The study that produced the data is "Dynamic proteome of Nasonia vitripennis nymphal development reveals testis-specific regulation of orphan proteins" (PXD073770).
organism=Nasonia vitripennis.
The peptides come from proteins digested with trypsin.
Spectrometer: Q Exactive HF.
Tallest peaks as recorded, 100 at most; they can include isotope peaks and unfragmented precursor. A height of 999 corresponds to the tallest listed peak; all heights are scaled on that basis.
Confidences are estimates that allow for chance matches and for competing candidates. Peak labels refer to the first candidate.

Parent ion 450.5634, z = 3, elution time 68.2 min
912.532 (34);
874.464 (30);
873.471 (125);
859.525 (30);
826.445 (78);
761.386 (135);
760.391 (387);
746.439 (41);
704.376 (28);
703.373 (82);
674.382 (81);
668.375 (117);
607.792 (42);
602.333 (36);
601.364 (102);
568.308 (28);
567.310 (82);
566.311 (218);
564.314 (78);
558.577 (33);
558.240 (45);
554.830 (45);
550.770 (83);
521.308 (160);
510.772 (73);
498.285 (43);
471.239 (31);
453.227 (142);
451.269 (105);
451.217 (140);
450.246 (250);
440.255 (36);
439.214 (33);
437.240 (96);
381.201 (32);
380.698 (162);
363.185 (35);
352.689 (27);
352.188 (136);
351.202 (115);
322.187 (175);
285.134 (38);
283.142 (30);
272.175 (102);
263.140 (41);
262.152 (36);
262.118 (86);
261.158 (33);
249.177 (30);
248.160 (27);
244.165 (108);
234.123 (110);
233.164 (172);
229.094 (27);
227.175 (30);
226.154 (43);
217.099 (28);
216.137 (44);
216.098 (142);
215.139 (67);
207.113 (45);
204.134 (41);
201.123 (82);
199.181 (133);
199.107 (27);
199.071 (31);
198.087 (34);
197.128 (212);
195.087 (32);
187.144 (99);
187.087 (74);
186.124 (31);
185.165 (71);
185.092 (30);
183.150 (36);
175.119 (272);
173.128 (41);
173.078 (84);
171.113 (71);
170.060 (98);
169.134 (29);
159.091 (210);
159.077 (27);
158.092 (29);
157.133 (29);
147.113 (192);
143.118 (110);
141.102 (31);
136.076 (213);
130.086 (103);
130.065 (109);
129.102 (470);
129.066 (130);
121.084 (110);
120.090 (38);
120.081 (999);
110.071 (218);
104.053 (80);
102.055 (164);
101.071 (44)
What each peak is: 104.05 -> immonium M, 110.07 -> immonium H, 120.08 -> immonium F, 121.08 -> immonium F iso1, 158.09 -> y_1-NH3, 175.12 -> y_1, 198.09 -> b_2-H2O, 199.07 -> b_2-NH3, 216.10 -> b_2, 217.10 -> b_2 iso1, 322.19 -> y_2, 352.19 -> y_5^2+, 352.69 -> y_5^2+ iso1, 380.70 -> y_6^2+, 381.20 -> y_6^2+ iso1, 437.24 -> y_7^2+, 439.21 -> internal-GHLM, 453.23 -> y_3, 510.77 -> y_8^2+, 566.31 -> y_4, 567.31 -> y_4 iso1, 703.37 -> y_5, 704.38 -> y_5 iso1, 760.39 -> y_6, 873.47 -> y_7
Peptide: TNNFLGHLMFR [99%]
PTMs: none; Calculated monoisotopic mass: 1348.6710 Da; Matched intensity: 38%; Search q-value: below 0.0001; From protein: Laminin subunit alpha (A0A7M7Q8R6); Location: 249-259; Species: Nasonia vitripennis; Residues whose order the peaks leave open: T1-N2